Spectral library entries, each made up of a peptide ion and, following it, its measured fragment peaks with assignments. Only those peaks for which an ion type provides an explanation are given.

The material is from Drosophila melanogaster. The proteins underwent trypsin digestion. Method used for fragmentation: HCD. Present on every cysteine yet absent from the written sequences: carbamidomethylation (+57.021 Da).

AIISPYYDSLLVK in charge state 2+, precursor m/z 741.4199
(129.103;173) [y1-H2O]
(130.087;57) [y1-NH3]
(136.076;322) [Y immonium]
(147.113;136) [y1]
(157.098;82) [internal SP-CO]
(157.134;989) [a2]
(173.129;113) [internal IS-CO]
(185.093;72) [internal SP]
(185.129;1000) [b2]
(185.165;64) [internal LV-CO]
(201.124;367) [internal IS]
(213.161;57) [internal LV]
(233.129;231) [internal PY-CO]
(246.182;105) [y2]
(261.124;170) [internal PY]
(298.213;239) [b3]
(314.208;85) [internal IIS]
(348.157;57) [internal SPY]
(359.266;78) [y3]
(367.235;52) [b4-H2O]
(385.246;137) [b4]
(424.188;65) [internal PYY]
(539.216;231) [internal PYYD]
(549.300;239) [y9^2+]
(559.383;172) [y5]
(626.249;109) [internal PYYDS]
(674.410;200) [y6]
(739.334;132) [internal PYYDSL]
(837.475;416) [y7]
(1000.542;223) [y8]
(1097.593;752) [y9]
(1184.625;497) [y10]
(1297.709;165) [y11]
P(correct): 0.99

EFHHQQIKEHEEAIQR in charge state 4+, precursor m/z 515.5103
(101.072;185) [Q immonium]
(102.056;276) [a1]
(110.072;1000) [H immonium]
(120.081;181) [F immonium]
(175.120;574) [y1]
(249.124;213) [a2]
(303.179;323) [y2]
(396.168;210) [b3-H2O]
(416.264;323) [y3]
(487.301;525) [y4]
(497.247;105) [y8-H2O^2+]
(533.228;103) [b4-H2O]
(549.290;105) [y13^3+]
(594.970;100) [y14^3+]
(616.343;573) [y5]
(745.388;185) [y6]
(746.389;190) [y12-NH3^2+]
P(correct): 0.99

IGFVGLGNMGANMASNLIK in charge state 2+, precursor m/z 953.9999
(120.082;1000) [F immonium]
(129.103;234) [y1-H2O]
(130.087;94) [y1-NH3]
(143.119;79) [a2]
(147.113;182) [y1]
(171.113;143) [b2]
(199.182;223) [internal LI-CO]
(227.176;128) [internal LI]
(228.135;255) [internal NL]
(260.198;94) [y2]
(270.182;66) [internal VGL]
(318.182;410) [b3]
(361.188;173) [internal GFVG]
(446.279;253) [a5]
(474.274;190) [b5]
(574.358;133) [y5]
(645.395;130) [y6]
(890.478;161) [y8]
(1018.540;517) [y10]
(1149.578;172) [y11]
(1263.616;151) [y12]
(1320.647;488) [y13]
(1433.727;115) [y14]
(1490.750;326) [y15]
P(correct): 0.99